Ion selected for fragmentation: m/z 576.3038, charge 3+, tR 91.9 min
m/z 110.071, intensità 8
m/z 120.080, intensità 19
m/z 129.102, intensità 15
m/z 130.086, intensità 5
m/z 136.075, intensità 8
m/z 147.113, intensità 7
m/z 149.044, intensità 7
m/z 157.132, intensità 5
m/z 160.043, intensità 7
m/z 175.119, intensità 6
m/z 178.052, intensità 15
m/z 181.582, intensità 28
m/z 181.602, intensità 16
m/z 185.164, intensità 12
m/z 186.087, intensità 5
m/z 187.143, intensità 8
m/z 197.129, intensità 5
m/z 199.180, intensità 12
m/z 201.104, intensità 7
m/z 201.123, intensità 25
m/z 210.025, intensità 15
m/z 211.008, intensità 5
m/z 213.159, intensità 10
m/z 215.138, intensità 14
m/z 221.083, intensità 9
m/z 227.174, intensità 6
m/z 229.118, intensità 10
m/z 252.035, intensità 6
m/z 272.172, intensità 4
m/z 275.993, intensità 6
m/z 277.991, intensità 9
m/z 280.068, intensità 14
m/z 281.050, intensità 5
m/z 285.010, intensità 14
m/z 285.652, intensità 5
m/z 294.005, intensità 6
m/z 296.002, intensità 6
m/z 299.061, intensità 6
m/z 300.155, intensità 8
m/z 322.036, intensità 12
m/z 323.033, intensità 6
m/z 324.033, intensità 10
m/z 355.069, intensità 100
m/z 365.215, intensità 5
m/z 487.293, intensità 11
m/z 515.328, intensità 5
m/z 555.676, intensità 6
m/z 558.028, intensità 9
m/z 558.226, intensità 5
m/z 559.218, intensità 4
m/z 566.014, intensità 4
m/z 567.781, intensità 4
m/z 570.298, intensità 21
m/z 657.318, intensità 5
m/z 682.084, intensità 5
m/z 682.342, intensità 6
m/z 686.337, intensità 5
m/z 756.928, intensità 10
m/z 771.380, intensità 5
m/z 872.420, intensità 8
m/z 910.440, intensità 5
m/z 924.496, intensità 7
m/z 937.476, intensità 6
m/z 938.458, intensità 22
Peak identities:
175.119	y1 +R
272.172	y2 +P
570.298	y5 +PSN
285.652	y5++
771.380	y7 +NS
872.420	y8 +T
229.118	b2 +DI
300.155	b3 +A
201.123	a2
Candidate peptides:
1. DIALEITVTNSPSNPR | 90%
Precursor error: -0.1 ppm; Protein: Integrin alpha-6 (ITGA6, P23229); Position in protein: 710-725; Order not shown by the fragments: D1-I2, L4-V8, N10-S11, P12-N14

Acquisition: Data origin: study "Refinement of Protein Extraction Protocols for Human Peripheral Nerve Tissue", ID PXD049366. Origin (species): Homo sapiens. Recorded for this sample: material: sural nerve tissue, fresh frozen; extract: RIPA buffer then 8 M urea, Bullet Blender; dose: 600 µg tissue. The protein sample was treated with trypsin for digestion. MS2 spectra: HCD, acquired on Orbitrap Eclipse.